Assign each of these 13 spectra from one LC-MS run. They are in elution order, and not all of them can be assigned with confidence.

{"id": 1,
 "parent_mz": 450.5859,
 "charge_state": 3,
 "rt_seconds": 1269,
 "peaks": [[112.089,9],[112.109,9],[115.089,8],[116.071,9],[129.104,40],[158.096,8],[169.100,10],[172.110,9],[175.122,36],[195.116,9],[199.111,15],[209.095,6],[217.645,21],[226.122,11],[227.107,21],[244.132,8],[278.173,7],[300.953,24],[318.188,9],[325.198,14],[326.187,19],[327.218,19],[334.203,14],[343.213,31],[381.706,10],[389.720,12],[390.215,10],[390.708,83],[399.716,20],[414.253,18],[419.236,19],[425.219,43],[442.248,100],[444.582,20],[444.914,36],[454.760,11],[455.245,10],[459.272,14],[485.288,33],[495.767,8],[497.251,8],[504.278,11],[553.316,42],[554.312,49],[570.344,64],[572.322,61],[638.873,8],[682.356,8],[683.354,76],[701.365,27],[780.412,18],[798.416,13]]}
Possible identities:
- RAVDKPE[Dehydrated]SAAPAR - likely, 70%
- RAVDKPES[Dehydrated]AAPAR - unlikely, 20%
The fragments leave the site open.
Taxon: Carnobacterium divergens; Neutral mass: 1348.736 Da
Fragment assignments for the first candidate:
R-NH3 immonium 112.089
y1-NH3 158.096
int. AP 169.100
y3(2+) 172.110
y1 175.122
int. PE[Dehydrated] 209.095
int. DK 244.132
b6-H2O(2+) 325.198
y3-NH3 326.187
b3 327.218
b6(2+) 334.203
y3 343.213
y8-H2O(2+) 381.706
b7(2+) 389.720
y8(2+) 390.708
y4 414.253
b4-NH3 425.219
b4 442.248
p-H2O(3+) 444.582
p-NH3(3+) 444.914
y9(2+) 454.760
y5 485.288
b10-NH3(2+) 495.767
b10(2+) 504.278
b5-NH3 553.316
y6-H2O 554.312
b5 570.344
y6 572.322
y7 683.354
y8 780.412

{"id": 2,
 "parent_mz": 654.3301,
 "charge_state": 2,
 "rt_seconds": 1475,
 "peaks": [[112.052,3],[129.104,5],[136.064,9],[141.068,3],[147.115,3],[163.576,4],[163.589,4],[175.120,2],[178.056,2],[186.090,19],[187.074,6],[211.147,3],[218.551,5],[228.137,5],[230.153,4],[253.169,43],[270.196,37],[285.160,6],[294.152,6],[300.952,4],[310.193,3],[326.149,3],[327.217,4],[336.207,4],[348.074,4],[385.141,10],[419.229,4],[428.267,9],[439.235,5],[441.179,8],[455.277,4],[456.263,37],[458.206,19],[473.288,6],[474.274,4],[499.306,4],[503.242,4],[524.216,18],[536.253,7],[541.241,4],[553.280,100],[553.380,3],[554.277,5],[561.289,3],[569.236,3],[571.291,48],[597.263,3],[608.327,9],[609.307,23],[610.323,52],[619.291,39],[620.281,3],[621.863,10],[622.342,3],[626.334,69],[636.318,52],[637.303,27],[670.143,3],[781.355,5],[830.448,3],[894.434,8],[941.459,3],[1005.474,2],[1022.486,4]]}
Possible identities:
- ANVQIEDKDM[Oxidation]K selected as M+1 - possible, 50%
Neutral mass: 1306.646 Da (M+1 peak)
Fragment assignments:
y1-H2O 129.104
y1 147.115
b2 186.090
y2-CH4SO 230.153
b3 285.160
y2 294.152
y8-NH3(2+) 503.242
y9(2+) 561.289
y10-H2O(2+) 609.307
y6 781.355
y7 894.434
y8-NH3 1005.474
y8 1022.486

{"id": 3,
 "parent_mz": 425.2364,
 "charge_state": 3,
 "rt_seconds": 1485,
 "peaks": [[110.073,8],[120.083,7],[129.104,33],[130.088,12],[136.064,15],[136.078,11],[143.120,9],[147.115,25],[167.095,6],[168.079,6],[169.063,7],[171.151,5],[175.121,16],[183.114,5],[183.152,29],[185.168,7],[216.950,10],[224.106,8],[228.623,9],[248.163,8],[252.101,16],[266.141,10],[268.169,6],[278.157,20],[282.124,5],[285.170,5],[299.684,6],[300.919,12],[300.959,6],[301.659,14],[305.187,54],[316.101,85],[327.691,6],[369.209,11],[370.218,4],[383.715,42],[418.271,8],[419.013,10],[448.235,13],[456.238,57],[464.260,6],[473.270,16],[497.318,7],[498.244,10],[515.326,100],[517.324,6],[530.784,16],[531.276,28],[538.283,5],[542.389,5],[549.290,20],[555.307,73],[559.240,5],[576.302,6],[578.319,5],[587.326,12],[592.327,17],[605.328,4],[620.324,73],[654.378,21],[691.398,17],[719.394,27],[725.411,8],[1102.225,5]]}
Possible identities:
- RAGYTAVVSH[Carbamidomethyl]R - likely, 75%
Neutral mass: 1272.687 Da
Fragment assignments:
H immonium 110.073
Y immonium 136.078
y1 175.121
y3(2+) 228.623
b5-H2O(2+) 266.141
y4(2+) 278.157
b3 285.170
b6-H2O(2+) 301.659
y5(2+) 327.691
y2 369.209
b4 448.235
y3 456.238
b5-H2O 531.276
y4-NH3 538.283
b5 549.290
y4 555.307
a6 592.327
b6 620.324
y5 654.378
a7 691.398
b7 719.394
y6 725.411

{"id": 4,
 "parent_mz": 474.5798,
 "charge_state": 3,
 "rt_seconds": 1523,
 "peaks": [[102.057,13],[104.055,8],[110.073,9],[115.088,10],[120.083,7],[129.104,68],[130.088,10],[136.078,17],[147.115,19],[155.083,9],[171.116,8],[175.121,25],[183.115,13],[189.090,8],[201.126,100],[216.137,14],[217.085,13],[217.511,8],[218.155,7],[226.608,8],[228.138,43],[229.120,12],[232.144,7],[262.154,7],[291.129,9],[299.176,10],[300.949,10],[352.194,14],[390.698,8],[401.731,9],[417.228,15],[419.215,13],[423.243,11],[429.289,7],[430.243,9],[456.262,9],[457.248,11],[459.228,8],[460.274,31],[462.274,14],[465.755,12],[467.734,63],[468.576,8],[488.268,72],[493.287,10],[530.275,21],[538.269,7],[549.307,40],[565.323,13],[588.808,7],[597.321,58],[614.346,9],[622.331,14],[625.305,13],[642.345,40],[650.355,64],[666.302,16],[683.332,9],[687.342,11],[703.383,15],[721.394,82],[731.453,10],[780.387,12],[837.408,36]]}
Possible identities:
- RPYAPGPH[Oxidation]GPNSR - likely, 75%
Neutral mass: 1420.718 Da
Fragment assignments:
H immonium 110.073
Y immonium 136.078
y1 175.121
y2 262.154
y7(2+) 390.698
b3 417.228
a4 460.274
y9(2+) 467.734
p-H2O(3+) 468.576
b4 488.268
y5 530.275
a6 614.346
b6 642.345
y6-NH3 666.302
y6 683.332
b7-H2O 721.394
y7 780.387
y8 837.408

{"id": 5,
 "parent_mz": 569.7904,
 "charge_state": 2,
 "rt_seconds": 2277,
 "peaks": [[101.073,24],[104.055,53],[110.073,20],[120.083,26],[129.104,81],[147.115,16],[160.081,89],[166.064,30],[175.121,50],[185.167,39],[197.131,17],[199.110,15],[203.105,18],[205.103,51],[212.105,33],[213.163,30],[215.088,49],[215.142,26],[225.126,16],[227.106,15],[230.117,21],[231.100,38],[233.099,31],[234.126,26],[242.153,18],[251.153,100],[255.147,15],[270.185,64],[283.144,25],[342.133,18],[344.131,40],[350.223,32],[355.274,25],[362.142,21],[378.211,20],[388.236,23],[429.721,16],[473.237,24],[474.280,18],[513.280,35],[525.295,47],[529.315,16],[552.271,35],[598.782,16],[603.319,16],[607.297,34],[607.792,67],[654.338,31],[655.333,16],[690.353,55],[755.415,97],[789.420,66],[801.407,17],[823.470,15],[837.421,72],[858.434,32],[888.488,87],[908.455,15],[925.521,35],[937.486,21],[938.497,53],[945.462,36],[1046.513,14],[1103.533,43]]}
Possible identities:
- GATAFSEAVER selected as M+1 - confident, 99%
Elemental formula: C48H76N14O18; Explained intensity: 15%; Backbone bonds with an ion: 5 of 10; Taxon: Carnobacterium divergens; Neutral mass: 1137.566 Da (M+1 peak)
Fragment assignments:
a2 101.073
F immonium 120.083
y1 175.121
b3-H2O 212.105
b3 230.117
b4-H2O 283.144
y5 603.319
y6 690.353
y7 837.421
y8 908.455

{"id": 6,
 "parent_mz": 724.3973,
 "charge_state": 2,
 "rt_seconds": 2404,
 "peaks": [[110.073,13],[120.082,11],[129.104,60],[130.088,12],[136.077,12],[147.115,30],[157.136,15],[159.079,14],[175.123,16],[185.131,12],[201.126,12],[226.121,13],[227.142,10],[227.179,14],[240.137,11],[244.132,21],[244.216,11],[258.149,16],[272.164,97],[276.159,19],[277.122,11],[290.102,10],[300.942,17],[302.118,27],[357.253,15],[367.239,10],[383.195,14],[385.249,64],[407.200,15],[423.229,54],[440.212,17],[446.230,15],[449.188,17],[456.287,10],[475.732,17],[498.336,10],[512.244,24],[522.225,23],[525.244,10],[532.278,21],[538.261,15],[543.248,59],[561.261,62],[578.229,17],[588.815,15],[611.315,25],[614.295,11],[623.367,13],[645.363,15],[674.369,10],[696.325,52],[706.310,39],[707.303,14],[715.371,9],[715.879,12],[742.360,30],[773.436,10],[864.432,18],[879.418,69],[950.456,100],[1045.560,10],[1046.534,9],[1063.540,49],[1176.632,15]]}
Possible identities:
- SALLIAHQD[Dehydrated]DINR - possible, 45%
- SALLIAHQDD[Dehydrated]INR - possible, 45%
The fragments leave the site open.
Neutral mass: 1446.780 Da
Fragment assignments for the first candidate:
H immonium 110.073
b2 159.079
y1 175.123
b3 272.164
a4 357.253
b4-H2O 367.239
b4 385.249
y7(2+) 440.212
y8(2+) 475.732
b5 498.336
y9(2+) 532.278
y10(2+) 588.815
y5 614.295
y11(2+) 645.363
p-NH3(2+) 715.879
y6 742.360
y7 879.418
y8 950.456
b10 1046.534
y9 1063.540
y10 1176.632

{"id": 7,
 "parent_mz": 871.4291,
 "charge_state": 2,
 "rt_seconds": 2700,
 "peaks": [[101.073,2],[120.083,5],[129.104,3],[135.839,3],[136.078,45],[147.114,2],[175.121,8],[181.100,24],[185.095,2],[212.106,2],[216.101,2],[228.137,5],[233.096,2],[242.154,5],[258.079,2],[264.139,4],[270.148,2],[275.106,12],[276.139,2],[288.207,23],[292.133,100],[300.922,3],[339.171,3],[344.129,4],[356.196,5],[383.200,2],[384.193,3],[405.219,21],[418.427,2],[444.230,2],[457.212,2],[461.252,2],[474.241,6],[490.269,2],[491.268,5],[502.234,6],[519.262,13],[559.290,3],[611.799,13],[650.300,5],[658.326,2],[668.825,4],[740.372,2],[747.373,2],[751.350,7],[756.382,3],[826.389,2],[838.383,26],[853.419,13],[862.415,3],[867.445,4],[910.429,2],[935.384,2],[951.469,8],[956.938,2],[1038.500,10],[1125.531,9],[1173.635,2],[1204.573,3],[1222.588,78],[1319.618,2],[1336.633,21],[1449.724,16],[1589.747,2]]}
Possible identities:
- YQLNPSSISTC[Carbamidomethyl]SDIR selected as M+1 - confident, 99%
Elemental formula: C72H117N21O27S; Explained intensity: 80%; Backbone bonds with an ion: 12 of 14; Taxon: Carnobacterium divergens; Neutral mass: 1740.844 Da (M+1 peak)
Fragment assignments:
Q immonium 101.073
Y immonium 136.078
y1 175.121
int. PS 185.095
int. NP 212.106
int. LN 228.137
int. QL 242.154
a2 264.139
b2-NH3 275.106
y2 288.207
b2 292.133
int. QLN 356.196
b3 405.219
y4 490.269
a4 491.268
b4-NH3 502.234
b4 519.262
y11(2+) 611.799
y5 650.300
y12(2+) 668.825
y6 751.350
y7 838.383
p-NH3(2+) 862.415
y8 951.469
y9 1038.500
y10 1125.531
y11-H2O 1204.573
y11 1222.588
y12-NH3 1319.618
y12 1336.633
y13 1449.724

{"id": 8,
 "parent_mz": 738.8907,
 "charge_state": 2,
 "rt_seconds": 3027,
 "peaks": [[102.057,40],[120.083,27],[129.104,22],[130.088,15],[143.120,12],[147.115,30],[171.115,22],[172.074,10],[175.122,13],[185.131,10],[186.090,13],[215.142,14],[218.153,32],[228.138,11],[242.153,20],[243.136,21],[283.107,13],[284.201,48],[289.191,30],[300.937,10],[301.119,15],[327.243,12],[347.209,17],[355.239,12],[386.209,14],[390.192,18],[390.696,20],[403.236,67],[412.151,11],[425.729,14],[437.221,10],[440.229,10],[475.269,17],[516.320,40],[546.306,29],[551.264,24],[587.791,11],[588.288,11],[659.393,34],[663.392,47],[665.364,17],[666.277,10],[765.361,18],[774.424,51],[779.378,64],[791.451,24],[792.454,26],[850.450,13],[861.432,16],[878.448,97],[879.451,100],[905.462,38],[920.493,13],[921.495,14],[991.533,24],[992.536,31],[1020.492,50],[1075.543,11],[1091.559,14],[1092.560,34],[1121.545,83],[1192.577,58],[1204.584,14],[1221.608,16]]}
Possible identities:
- LGIATDMDLAQATR selected as M+1 - confident, 99%
Elemental formula: C61H106N18O22S; Explained intensity: 32%; Backbone bonds with an ion: 11 of 13; Neutral mass: 1475.767 Da (M+1 peak)
Fragment assignments:
a2 143.120
b2 171.115
y1 175.122
int. GIA 242.153
b3 284.201
a4 327.243
y3 347.209
b4 355.239
y4 475.269
y5 546.306
y11-H2O(2+) 587.791
y11-H2O(2+) M+1 588.288
y6 659.393
y7 774.424
y8 905.462
y9 1020.492
y10 1121.545
y11 1192.577

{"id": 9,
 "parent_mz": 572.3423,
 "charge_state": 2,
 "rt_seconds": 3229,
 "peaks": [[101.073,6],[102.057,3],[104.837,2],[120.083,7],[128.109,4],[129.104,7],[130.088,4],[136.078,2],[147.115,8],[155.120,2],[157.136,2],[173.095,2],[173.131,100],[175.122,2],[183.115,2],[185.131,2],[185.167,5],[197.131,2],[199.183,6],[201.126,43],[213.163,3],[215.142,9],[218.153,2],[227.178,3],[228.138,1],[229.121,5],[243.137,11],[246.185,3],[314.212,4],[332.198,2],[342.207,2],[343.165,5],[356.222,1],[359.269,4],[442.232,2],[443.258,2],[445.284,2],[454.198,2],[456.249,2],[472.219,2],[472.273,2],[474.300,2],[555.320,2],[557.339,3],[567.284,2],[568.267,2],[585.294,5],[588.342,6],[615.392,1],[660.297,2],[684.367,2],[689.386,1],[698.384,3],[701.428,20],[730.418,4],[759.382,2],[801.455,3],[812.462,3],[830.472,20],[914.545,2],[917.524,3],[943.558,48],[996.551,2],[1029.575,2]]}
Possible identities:
- TVLELNDLVK - confident, 99%
Elemental formula: C51H90N12O17; Explained intensity: 78%; Backbone bonds with an ion: 8 of 9; Neutral mass: 1142.670 Da
Fragment assignments:
E immonium 102.057
y1-H2O 129.104
y1-NH3 130.088
y1 147.115
a2 173.131
b2-H2O 183.115
int. VL-CO 185.167
b2 201.126
int. VL 213.163
int. LE-CO 215.142
int. LN 228.138
int. DL 229.121
int. LE 243.137
y2 246.185
b3 314.212
int. VLE 342.207
int. LND 343.165
int. LEL 356.222
y3 359.269
int. NDLV 442.232
b4 443.258
int. LNDL 456.249
y4 474.300
y5 588.342
y6 701.428
y7-H2O 812.462
y7 830.472
y8 943.558

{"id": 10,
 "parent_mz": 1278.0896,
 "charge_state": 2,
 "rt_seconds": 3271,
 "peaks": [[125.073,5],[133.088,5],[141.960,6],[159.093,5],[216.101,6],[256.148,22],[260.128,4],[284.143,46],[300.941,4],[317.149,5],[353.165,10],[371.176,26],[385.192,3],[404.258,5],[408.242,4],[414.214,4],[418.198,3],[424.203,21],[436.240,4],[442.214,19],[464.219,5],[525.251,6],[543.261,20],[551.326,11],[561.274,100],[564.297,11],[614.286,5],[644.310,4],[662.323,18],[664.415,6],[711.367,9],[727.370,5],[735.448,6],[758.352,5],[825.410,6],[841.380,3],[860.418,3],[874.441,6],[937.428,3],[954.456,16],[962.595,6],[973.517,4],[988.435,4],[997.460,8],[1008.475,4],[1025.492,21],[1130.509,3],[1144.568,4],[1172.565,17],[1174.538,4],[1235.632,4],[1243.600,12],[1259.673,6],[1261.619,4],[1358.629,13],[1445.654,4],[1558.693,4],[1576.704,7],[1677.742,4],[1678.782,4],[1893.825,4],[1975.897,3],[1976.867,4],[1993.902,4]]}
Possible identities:
- IANHQFNEAFADSMTTNTPWSAT selected as M+1 - confident, 99%
Elemental formula: C111H160N30O38S; Explained intensity: 77%; Backbone bonds with an ion: 15 of 22; Neutral mass: 2554.165 Da (M+1 peak)
Fragment assignments:
W immonium 159.093
int. TN 216.101
int. PW-CO 256.148
y3-H2O 260.128
int. PW 284.143
int. TTN 317.149
int. PWS-H2O 353.165
int. PWS 371.176
int. TPW 385.192
a4 408.242
int. TTNT 418.198
b4 436.240
int. PWSA 442.214
y4 464.219
y5-H2O 543.261
y5 561.274
b5 564.297
y6-H2O 644.310
y6 662.323
b6 711.367
y7-H2O 758.352
b7 825.410
b8-NH3 937.428
b8 954.456
b18(2+) 997.460
b9-NH3 1008.475
b9 1025.492
b20-NH3(2+) 1130.509
a10 1144.568
b10 1172.565
b11 1243.600
b12 1358.629
b13 1445.654
b14-H2O 1558.693
b14 1576.704
b15 1677.742
b18-H2O 1975.897
b18-NH3 1976.867
b18 1993.902

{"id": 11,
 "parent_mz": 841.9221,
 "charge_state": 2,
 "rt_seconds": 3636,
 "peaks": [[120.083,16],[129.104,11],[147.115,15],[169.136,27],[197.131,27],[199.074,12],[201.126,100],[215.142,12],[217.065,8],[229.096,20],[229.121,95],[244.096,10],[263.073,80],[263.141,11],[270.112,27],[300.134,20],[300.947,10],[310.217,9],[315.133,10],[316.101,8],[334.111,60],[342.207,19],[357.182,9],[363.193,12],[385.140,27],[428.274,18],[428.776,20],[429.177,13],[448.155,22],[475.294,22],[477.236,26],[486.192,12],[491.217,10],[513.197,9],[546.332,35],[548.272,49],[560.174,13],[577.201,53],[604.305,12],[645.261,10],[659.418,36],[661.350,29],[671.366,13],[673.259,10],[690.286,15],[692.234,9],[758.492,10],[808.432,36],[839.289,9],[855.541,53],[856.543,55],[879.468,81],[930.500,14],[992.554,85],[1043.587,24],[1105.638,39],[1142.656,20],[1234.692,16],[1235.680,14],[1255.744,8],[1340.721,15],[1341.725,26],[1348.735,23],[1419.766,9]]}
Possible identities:
- M[Oxidation]DANEIIAFIANSEK selected as M+1 - confident, 99%
Elemental formula: C72H116N18O26S; Explained intensity: 46%; Backbone bonds with an ion: 11 of 14; Taxon: Carnobacterium divergens; Neutral mass: 1681.830 Da (M+1 peak)
Fragment assignments:
F immonium 120.083
y1-H2O 129.104
y1 147.115
b2-CH4SO 199.074
int. NE 244.096
b2 263.073
b3-CH4SO 270.112
int. ANE 315.133
b3-H2O 316.101
b3 334.111
int. NEI 357.182
y3 363.193
b4 448.155
y4 477.236
b5-CH4SO 513.197
y5 548.272
b5-NH3 560.174
b5 577.201
b6-NH3 673.259
b6 690.286
y7 808.432
y8 879.468
y9 992.554
y10 1105.638
y11 1234.692
y12 1348.735
y13 1419.766

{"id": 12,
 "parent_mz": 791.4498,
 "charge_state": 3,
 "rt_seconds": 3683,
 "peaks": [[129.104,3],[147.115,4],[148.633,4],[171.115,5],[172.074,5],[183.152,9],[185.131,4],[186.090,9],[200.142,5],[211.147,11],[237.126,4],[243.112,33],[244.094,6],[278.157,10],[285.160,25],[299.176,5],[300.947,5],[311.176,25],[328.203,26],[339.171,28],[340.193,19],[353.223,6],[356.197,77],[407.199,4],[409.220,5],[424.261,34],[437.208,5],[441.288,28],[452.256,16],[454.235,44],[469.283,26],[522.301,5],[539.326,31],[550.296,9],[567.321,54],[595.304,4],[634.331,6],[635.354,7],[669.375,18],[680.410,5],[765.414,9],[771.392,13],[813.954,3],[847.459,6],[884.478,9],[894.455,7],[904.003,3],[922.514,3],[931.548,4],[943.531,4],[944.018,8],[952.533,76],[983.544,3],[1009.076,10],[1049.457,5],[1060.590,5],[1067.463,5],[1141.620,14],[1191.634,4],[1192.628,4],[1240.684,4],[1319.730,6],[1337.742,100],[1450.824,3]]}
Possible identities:
- IGNALPLENIPVGTVIHNIEMK - confident, 99%
Elemental formula: C106H178N28O31S; Explained intensity: 82%; Backbone bonds with an ion: 17 of 21; Taxon: Carnobacterium divergens; Neutral mass: 2371.328 Da
Fragment assignments:
y1-H2O 129.104
y1 147.115
b2 171.115
int. GN 172.074
int. LP-CO 183.152
int. AL 185.131
int. NA 186.090
int. LP 211.147
int. GNA 243.112
int. EN 244.094
y2 278.157
b3 285.160
int. NAL 299.176
a4 328.203
b4-NH3 339.171
int. PLE 340.193
b4 356.197
y3 407.199
int. NIPV 424.261
a5 441.288
b5-NH3 452.256
int. PLEN 454.235
b5 469.283
int. PLENI 567.321
y5 634.331
y12(2+) 669.375
y6 771.392
y15(2+) 847.459
y7 884.478
y16(2+) 904.003
b9 922.514
y17-H2O(2+) 943.531
y17-NH3(2+) 944.018
y17(2+) 952.533
y8 983.544
y18(2+) 1009.076
y10 1141.620
y11 1240.684
y12-H2O 1319.730
y12 1337.742
y13 1450.824

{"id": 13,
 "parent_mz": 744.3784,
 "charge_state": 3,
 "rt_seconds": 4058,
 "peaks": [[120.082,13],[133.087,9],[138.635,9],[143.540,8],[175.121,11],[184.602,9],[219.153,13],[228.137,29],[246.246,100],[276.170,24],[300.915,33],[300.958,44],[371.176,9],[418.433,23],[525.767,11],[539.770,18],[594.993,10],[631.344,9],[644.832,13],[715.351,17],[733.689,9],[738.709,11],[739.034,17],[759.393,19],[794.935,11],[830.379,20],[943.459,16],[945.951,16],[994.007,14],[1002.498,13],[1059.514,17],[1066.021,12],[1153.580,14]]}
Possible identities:
- ININLELTEPLLDFYETR + a calcium ion in place of two protons (+37.947 Da) (site open) - probable, 90%
Taxon: Carnobacterium divergens; Neutral mass: 2230.113 Da
Fragment assignments:
F immonium 120.082
y1 175.121
b2 228.137
y2 276.170
y5 715.351
p-NH3(3+) 738.709
y6 830.379
y7 943.459
y15(2+) 945.951
y16(2+) 1002.498
y17(2+) 1059.514
y9 1153.580

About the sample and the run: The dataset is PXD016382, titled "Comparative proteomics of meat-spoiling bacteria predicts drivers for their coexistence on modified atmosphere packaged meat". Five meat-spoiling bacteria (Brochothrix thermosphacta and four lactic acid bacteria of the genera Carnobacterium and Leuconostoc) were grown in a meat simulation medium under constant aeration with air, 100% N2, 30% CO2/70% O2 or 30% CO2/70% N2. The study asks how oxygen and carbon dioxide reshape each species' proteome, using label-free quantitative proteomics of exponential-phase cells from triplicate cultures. Sample conditions: material: bacterial cells; medium: meat simulation medium; time: exponential growth phase. For digestion, trypsin was used. Fragment spectra were generated by HCD and measured on Q Exactive HF-X.